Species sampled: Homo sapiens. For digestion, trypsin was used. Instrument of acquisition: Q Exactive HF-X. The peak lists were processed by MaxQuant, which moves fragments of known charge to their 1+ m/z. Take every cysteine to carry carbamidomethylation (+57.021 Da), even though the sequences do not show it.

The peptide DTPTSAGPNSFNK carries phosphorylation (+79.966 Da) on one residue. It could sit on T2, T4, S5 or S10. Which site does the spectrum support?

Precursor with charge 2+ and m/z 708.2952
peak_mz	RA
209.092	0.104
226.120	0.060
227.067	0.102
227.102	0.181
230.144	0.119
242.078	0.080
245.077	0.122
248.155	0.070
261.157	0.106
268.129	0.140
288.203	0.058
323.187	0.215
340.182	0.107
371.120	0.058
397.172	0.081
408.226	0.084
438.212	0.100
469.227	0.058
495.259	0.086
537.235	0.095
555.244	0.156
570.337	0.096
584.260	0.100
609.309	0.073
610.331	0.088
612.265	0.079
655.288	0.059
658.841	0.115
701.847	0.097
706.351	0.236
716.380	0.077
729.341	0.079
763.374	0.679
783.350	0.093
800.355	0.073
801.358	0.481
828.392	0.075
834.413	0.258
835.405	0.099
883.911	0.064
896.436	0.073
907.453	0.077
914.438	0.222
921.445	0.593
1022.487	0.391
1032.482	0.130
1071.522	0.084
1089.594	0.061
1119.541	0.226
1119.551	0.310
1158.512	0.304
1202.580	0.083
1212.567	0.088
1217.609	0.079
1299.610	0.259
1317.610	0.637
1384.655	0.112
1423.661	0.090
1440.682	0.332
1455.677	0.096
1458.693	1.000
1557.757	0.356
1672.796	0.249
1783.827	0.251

Modified at T2: DT[+79.9663]PTSAGPNSFNK. Localization to T2 is in line with y10 at 1022.487 and y11 at 1119.541; localization to T4 is not. y9 at 921.445, y10 at 1022.487 and y11 at 1119.541 can be explained by T2 but not by S5. The ion evidence from y7 at 763.374, y9 at 921.445 and y10 at 1022.487 matches a modified T2 and not a modification on S10.

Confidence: firm, 99%
Identified fragments: 226.120 = internal AGP, 261.157 = y2, 397.172 = b4-H3PO4, 408.226 = y3, 495.259 = y4, 555.244 = b6-H3PO4, 609.309 = y5, 612.265 = b7-H3PO4, 706.351 = y6, 763.374 = y7, 834.413 = y8, 921.445 = y9, 1022.487 = y10, 1119.541 = y11, 1202.580 = y12-H3PO4